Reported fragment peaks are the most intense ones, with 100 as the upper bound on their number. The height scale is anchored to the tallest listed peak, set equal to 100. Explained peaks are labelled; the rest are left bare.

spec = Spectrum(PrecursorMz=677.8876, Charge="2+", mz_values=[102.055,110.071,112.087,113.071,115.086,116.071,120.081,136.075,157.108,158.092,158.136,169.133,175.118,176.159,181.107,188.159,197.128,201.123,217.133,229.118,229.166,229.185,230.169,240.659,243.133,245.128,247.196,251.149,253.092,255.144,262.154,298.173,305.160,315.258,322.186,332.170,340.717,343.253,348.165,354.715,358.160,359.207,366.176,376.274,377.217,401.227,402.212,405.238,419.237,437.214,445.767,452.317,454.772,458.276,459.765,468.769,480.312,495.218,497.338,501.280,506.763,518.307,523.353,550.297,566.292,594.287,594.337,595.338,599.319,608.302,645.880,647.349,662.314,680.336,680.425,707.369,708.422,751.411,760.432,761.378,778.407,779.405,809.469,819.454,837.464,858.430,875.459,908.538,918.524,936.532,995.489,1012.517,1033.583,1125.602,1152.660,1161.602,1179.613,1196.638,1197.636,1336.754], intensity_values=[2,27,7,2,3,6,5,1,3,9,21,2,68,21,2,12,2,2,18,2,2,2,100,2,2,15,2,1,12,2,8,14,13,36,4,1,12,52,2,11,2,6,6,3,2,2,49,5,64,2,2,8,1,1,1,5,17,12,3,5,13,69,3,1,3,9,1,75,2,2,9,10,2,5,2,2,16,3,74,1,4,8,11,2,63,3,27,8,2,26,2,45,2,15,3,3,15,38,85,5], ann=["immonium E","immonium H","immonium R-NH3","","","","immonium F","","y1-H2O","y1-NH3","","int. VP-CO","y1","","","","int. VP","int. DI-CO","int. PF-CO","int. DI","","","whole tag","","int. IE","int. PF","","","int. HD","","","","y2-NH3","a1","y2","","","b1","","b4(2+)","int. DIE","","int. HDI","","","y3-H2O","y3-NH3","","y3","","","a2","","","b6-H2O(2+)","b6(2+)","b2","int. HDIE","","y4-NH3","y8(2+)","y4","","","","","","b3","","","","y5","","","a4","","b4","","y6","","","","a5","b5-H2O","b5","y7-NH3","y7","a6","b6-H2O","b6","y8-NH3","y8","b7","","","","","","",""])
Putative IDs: {"[TMT6plex]-LHDIEVPFR": "99%"}
PTMs: a TMT 6/10/11-plex tag on the N-terminus
Elemental formula: C60[13C]4H100N15[15N]O16
Calculated mass: 1353.7608 Da
Bond coverage: 8 of 8
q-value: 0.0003
Organism: Nematostella vectensis

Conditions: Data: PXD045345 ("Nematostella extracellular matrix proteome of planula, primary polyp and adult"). Taxon: Nematostella vectensis. Digestion of the proteins employed trypsin. Note that the instrument was Q Exactive.